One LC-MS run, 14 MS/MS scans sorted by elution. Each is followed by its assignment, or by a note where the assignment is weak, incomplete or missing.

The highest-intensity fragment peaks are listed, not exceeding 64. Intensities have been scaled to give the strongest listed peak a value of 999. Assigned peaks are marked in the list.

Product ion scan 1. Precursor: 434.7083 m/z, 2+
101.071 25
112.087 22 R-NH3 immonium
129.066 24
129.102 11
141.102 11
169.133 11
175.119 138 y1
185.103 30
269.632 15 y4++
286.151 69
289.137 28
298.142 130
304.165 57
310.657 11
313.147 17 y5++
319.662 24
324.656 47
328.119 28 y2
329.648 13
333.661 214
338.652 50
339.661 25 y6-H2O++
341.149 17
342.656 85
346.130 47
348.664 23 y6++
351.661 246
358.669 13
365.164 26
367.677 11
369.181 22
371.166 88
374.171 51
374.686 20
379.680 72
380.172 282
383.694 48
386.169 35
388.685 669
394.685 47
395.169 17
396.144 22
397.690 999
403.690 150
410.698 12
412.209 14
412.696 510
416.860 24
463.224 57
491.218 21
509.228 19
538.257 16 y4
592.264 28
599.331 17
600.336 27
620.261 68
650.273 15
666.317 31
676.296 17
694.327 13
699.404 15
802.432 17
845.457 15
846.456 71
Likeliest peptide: TAASPIER plus an aluminium ion in place of three protons (+23.958 Da), site not determined
Assignment confidence: weak
Observed mass: 867.402 Da

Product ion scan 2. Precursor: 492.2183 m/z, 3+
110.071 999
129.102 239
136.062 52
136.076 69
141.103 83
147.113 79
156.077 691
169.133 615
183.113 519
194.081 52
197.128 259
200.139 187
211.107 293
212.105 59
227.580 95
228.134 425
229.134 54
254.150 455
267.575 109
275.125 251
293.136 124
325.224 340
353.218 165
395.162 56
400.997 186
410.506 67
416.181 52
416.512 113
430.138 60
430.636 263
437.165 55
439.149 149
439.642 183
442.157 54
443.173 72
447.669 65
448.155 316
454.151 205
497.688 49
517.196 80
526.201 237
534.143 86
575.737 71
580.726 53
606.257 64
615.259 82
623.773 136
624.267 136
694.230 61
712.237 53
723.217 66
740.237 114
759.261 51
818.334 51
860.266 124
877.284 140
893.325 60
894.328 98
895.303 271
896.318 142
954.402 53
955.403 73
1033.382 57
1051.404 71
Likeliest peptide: none found
Observed mass: 1473.633 Da

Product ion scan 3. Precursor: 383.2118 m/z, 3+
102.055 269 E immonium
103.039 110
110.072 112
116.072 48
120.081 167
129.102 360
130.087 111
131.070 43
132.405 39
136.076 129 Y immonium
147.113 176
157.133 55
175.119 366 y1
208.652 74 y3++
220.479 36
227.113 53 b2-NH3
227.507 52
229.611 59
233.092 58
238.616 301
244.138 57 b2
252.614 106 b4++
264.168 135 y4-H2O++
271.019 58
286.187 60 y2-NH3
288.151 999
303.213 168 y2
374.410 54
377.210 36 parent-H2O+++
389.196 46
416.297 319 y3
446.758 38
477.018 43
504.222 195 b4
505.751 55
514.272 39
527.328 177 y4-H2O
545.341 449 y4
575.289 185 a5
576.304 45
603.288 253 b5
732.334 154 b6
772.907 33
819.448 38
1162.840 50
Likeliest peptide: SRD[Dehydrated]YVELKR
Assignment confidence: strong
Explained intensity: 50%; Observed mass: 1146.614 Da

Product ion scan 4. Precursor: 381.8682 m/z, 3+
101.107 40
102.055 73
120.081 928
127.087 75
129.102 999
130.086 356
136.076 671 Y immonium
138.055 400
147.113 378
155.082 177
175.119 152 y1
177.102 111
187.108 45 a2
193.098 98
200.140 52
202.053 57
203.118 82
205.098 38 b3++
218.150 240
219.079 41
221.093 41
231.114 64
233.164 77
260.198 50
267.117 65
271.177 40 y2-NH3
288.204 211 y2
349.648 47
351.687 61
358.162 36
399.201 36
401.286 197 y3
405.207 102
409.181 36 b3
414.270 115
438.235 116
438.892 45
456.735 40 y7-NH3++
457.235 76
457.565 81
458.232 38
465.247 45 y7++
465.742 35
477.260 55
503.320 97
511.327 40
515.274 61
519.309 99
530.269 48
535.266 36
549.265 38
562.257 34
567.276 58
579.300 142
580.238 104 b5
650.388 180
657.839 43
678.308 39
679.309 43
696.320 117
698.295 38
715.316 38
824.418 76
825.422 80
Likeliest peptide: DVH[Carbamidomethyl]NGYILR
Assignment confidence: moderate
Observed mass: 1142.583 Da

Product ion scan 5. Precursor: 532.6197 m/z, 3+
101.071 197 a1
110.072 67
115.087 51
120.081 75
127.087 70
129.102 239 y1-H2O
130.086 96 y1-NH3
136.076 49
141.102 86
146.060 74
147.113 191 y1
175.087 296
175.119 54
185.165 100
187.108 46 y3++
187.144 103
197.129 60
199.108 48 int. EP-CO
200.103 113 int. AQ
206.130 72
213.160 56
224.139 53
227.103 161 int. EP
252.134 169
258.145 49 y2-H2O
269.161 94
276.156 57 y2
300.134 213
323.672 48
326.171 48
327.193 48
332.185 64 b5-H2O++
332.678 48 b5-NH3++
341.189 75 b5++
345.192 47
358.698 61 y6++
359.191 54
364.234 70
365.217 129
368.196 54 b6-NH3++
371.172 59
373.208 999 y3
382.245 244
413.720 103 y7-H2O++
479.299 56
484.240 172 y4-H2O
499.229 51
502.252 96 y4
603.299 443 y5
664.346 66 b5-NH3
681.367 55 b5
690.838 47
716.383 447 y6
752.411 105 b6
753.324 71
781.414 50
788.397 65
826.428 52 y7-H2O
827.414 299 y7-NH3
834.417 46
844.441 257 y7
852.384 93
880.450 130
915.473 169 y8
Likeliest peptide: QK[Formyl]LPWAQLTEPEK
Assignment confidence: weak
Runners-up: [Formyl]-QKLPWAQLTEPEK (weak)
Observed mass: 1594.837 Da

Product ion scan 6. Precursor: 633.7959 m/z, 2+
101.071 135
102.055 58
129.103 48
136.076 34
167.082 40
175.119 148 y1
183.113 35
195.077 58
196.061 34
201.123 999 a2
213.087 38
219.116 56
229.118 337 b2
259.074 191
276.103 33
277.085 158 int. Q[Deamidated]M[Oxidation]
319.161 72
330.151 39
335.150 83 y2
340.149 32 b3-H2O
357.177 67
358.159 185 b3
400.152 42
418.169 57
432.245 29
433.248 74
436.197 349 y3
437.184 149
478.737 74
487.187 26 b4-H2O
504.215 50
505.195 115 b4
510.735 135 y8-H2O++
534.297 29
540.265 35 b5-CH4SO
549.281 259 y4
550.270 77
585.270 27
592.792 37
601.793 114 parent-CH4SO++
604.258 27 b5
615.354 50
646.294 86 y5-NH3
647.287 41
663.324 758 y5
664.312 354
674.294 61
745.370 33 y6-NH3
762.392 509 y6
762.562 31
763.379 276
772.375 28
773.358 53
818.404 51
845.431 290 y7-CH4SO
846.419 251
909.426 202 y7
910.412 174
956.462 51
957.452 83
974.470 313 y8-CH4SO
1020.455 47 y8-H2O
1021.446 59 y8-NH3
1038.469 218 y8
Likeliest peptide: DLQ[Deamidated]M[Oxidation]VNITC[Carbamidomethyl]R
Assignment confidence: strong
Runners-up: DLQM[Oxidation]VN[Deamidated]ITC[Carbamidomethyl]R (very weak)
Explained intensity: 64%; Observed mass: 1265.577 Da

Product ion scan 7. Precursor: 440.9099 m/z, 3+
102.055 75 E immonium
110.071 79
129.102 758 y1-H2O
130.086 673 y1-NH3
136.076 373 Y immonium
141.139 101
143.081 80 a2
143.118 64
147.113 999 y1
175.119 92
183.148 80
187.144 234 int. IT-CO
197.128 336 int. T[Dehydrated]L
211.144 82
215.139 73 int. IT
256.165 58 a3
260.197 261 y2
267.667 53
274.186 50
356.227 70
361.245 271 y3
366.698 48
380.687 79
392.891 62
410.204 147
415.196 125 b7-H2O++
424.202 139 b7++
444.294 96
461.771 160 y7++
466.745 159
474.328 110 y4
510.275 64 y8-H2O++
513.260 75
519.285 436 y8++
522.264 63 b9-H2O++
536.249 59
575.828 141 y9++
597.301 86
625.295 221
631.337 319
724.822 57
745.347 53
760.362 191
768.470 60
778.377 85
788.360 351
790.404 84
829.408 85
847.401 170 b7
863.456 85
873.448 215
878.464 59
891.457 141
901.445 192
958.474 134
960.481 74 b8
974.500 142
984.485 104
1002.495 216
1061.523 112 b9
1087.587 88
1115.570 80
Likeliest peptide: ST[Dehydrated]LDREYITLK
Assignment confidence: weak
Runners-up: S[Dehydrated]TLDREYITLK (weak)
Observed mass: 1319.708 Da

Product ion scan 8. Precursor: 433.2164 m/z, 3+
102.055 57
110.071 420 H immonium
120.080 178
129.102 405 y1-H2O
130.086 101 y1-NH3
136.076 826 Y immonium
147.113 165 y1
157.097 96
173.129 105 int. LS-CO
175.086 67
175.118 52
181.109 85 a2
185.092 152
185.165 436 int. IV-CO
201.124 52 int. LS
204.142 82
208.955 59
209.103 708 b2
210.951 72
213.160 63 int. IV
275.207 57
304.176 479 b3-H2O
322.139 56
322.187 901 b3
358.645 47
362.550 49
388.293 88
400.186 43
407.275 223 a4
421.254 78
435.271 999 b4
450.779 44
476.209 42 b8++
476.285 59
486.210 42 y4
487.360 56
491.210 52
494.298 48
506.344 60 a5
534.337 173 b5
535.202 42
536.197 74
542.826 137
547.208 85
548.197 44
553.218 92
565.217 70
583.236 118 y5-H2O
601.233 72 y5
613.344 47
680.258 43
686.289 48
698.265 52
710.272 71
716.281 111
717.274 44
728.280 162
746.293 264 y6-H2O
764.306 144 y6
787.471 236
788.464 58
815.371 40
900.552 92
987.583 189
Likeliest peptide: HALIVYDDLSK and an aluminium ion in place of three protons (+23.958 Da), position not fixed by the fragments
Assignment confidence: strong
Observed mass: 1296.627 Da

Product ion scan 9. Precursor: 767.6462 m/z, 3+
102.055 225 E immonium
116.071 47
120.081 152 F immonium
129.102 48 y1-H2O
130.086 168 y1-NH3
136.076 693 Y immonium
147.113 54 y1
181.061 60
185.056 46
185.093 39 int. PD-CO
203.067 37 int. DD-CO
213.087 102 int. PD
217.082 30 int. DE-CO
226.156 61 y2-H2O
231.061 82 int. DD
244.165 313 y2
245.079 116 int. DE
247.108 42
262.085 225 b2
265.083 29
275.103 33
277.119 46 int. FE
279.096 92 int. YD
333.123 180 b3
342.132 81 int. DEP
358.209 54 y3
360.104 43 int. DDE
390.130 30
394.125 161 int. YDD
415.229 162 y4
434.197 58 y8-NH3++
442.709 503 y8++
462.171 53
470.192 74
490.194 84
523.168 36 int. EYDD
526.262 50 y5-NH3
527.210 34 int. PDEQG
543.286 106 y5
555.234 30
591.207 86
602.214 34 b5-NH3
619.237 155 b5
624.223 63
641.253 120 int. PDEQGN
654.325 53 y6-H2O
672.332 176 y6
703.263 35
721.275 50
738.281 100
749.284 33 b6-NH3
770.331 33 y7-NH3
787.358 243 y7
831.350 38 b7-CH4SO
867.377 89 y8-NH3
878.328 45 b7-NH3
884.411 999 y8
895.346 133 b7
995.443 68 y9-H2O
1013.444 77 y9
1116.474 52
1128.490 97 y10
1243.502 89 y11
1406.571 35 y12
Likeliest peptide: NM[Oxidation]AE[Methyl]E[Methyl]FEYDDEPDEQGNPK
Assignment confidence: strong
Explained intensity: 88%; Observed mass: 2299.917 Da

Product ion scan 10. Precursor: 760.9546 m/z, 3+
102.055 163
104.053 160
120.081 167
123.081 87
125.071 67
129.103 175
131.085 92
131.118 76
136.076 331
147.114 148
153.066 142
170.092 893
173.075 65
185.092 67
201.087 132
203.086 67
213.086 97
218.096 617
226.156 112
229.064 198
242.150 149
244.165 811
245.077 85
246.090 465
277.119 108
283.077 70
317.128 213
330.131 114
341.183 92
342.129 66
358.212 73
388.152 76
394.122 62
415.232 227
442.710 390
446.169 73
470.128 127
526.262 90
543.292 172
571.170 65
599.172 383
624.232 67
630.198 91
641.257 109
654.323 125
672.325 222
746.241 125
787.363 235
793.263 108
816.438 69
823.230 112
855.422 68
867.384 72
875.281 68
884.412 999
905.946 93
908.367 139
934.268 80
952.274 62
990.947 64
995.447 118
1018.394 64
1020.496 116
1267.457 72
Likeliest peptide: not identified
Observed mass: 2279.842 Da

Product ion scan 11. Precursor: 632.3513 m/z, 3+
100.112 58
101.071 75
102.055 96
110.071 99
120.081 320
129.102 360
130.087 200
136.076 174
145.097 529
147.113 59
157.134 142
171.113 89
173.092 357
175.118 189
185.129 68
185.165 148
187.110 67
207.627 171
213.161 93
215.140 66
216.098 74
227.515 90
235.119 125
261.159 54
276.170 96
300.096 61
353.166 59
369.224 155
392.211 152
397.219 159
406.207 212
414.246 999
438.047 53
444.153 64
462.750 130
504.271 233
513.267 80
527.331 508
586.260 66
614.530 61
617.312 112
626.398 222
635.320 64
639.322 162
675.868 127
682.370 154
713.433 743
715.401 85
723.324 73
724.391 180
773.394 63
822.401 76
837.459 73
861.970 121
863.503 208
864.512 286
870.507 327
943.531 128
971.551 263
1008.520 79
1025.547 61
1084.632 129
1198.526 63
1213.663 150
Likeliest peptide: none found
Observed mass: 1894.032 Da

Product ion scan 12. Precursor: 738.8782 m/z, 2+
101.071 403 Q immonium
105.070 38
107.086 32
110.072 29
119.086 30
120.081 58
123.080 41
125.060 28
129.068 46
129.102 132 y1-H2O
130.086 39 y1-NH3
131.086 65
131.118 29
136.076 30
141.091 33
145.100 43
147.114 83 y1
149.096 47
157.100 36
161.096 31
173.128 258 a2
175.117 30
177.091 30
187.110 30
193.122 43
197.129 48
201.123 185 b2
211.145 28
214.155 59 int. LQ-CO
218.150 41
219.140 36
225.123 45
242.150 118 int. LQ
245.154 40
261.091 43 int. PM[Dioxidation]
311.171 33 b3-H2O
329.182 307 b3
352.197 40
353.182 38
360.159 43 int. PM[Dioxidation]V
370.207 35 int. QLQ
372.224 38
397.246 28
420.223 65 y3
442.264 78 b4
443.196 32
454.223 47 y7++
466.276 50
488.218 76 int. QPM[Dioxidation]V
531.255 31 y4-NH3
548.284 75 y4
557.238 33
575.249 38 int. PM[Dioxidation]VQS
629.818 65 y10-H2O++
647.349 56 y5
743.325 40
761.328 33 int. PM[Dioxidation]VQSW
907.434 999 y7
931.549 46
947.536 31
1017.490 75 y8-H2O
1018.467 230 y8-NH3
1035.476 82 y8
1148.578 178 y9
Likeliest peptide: SLQLQPM[Dioxidation]VQSWK
Assignment confidence: strong
Explained intensity: 74%; Observed mass: 1475.742 Da

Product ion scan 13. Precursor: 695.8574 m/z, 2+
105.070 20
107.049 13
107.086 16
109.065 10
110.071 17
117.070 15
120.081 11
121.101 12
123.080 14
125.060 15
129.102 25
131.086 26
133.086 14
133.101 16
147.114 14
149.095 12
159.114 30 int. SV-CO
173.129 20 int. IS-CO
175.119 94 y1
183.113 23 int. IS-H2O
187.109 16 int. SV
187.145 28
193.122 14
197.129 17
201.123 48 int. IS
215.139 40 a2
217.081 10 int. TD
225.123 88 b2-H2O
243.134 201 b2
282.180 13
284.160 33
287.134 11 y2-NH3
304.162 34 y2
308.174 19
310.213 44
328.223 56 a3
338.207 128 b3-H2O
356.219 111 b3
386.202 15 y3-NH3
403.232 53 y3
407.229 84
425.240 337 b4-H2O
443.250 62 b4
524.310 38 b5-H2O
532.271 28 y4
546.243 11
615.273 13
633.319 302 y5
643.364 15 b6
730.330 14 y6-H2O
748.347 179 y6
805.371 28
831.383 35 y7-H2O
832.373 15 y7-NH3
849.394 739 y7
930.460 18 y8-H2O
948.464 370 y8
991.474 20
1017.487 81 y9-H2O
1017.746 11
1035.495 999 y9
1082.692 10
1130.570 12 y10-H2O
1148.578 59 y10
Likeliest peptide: [Formyl]-LTISVTDTEVER
Assignment confidence: moderate
Runners-up: LT[Formyl]ISVTDTEVER (very weak)
Observed mass: 1389.700 Da

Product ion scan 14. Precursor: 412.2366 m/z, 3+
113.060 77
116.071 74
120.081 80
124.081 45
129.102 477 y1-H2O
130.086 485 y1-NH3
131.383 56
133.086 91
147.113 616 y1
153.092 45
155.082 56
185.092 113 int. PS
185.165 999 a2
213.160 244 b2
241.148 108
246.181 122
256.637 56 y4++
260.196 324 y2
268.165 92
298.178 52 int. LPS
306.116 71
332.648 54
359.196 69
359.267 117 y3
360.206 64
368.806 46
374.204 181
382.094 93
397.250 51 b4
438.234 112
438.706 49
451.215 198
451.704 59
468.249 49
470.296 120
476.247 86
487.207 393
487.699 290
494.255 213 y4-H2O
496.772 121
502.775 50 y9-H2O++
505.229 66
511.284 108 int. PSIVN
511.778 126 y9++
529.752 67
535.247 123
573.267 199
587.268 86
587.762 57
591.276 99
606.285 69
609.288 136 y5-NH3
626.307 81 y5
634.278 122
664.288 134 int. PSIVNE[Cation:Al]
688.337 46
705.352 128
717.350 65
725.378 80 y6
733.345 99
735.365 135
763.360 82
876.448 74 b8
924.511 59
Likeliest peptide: VLPSIVNEVLK with an aluminium ion in place of three protons (+23.958 Da) (unlocalised)
Assignment confidence: strong
Observed mass: 1233.688 Da

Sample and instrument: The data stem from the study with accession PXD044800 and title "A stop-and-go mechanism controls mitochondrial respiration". Sample source (organism): Saccharomyces cerevisiae. Experimental condition: material: mitochondria. For digestion, trypsin was used. Note that the instrument was Orbitrap Exploris 480.